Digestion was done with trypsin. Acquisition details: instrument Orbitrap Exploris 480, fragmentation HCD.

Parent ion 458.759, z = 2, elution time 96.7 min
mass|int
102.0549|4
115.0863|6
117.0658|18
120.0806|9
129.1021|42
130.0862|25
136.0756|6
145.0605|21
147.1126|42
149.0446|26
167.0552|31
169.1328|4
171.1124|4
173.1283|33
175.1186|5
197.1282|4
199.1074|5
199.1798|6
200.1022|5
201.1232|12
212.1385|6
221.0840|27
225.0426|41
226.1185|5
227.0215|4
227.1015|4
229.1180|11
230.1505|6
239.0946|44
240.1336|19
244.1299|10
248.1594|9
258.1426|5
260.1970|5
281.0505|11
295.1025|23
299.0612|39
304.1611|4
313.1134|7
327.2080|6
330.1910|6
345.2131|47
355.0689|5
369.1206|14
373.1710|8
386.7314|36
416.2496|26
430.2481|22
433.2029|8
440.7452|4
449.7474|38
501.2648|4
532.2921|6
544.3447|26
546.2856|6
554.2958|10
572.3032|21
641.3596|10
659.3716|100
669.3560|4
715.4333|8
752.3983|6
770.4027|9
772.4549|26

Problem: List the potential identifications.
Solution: GSIDKAPTK (very high, 99%)

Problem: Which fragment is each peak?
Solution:
659.3716: y6+
345.2131: y3+
129.1021: y1-H2O+
147.1126: y1+
386.7314: y7++
173.1283: internal SI-CO
544.3447: y5+
416.2496: y4+
772.4549: y7+
130.0862: y1-NH3+
430.2481: y8++
572.3032: b6+
145.0605: b2+
240.1336: b3-H2O+
117.0658: a2+
201.1232: internal SI
229.1180: internal ID
554.2958: b6-H2O+
641.3596: y6-H2O+
244.1299: internal DK
248.1594: y2+
770.4027: b8+
373.1710: b4+
230.1505: a3+
752.3983: b8-H2O+
330.1910: y6++
199.1074: internal PT
258.1426: b3+
501.2648: b5+
171.1124: internal PT-CO
669.3560: b7+

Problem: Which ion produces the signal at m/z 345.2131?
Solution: m/z 345.2131 is y3+: the last 3 residues (PTK), charge 1+.

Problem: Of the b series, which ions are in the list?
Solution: b2, b3, b4, b5, b6, b7 and b8.

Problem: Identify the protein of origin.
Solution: Phosphoenolpyruvate carboxykinase (ATP) (pckA, Q8A414, Bacteroides thetaiotaomicron), residues 460 to 468; it is shared, with other genes numbering 3.